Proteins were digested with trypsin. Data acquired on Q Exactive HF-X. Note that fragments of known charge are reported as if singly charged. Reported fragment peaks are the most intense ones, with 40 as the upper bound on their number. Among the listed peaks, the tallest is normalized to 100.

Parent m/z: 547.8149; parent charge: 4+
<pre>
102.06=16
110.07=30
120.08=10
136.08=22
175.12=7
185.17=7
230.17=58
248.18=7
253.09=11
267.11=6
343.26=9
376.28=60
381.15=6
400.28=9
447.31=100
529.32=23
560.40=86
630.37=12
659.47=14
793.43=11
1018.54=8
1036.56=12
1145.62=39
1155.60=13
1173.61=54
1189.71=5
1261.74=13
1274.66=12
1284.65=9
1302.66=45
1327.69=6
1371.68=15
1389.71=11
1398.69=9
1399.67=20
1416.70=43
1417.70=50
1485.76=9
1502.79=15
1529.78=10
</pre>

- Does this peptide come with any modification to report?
  Yes; a TMT 6/10/11-plex tag on K6 and a TMT 6/10/11-plex tag on K15.

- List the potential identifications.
  1. LGETYK[+229.1629]DHENIVIAK[+229.1629] - 99%

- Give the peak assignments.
  376.28,y1+
447.31,y2+
560.40,y3+
659.47,y4+
630.37,y12+++
1036.56,b7+
1173.61,b8+
1302.66,b9+
1416.70,b10+
1529.78,b11+
1018.54,b7-H2O+
1155.60,b8-H2O+
1284.65,b9-H2O+
1398.69,b10-H2O+
1399.67,b10-NH3+
1145.62,a8+
1274.66,a9+
253.09,int. DH
267.11,int. HE
381.15,int. HEN
102.06,immonium E
110.07,immonium H
136.08,immonium Y
230.17,cleaved tag
1417.70,b10+ isotope

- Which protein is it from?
  Protein disulfide-isomerase (P4HB, P07237), residues 410 to 424.

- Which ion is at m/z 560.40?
  The peak at m/z 560.40 is assigned to y3+, which represents the last 3 residues (IAK), charge 1+.